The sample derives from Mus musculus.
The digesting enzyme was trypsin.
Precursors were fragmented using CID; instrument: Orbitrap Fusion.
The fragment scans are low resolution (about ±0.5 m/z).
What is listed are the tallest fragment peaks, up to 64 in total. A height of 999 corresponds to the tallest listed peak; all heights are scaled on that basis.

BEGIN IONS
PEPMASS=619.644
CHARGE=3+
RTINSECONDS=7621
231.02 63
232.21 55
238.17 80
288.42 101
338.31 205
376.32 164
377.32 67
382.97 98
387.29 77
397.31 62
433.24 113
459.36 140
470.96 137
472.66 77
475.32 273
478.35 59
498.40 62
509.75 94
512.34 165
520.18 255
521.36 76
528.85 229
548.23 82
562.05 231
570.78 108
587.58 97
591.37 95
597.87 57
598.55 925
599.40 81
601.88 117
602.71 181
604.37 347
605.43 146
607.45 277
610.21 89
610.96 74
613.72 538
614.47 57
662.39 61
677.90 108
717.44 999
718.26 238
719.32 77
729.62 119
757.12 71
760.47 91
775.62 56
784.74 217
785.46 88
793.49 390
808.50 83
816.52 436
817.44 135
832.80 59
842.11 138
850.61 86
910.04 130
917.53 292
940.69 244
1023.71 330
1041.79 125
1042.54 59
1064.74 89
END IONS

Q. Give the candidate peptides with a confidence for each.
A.
1. [+229.1629]-TM[+15.9949]EWFTVLEHYR | 0.99

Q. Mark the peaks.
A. {"y3(2+)": 238.17, "y2": 338.31, "b4(2+)": 397.31, "y7(2+)": 459.36, "y3": 475.32, "b2": 478.35, "b6-H2O(2+)": 512.34, "b7-H2O(2+)": 562.05, "b7(2+)": 570.78, "y4": 604.37, "y4 13C": 605.43, "b3": 607.45, "precursor-H2O(3+)": 613.72, "y5": 717.44, "y5 13C": 718.26, "b10(2+)": 760.47, "b4": 793.49, "y6": 816.52, "y6 13C": 817.44, "b11(2+)": 842.11, "y7": 917.53, "y8": 1064.74}

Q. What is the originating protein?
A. Myosin-binding protein C, cardiac-type (Mybpc3, O70468), residues 1105 to 1116.

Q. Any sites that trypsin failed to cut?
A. No missed cleavages.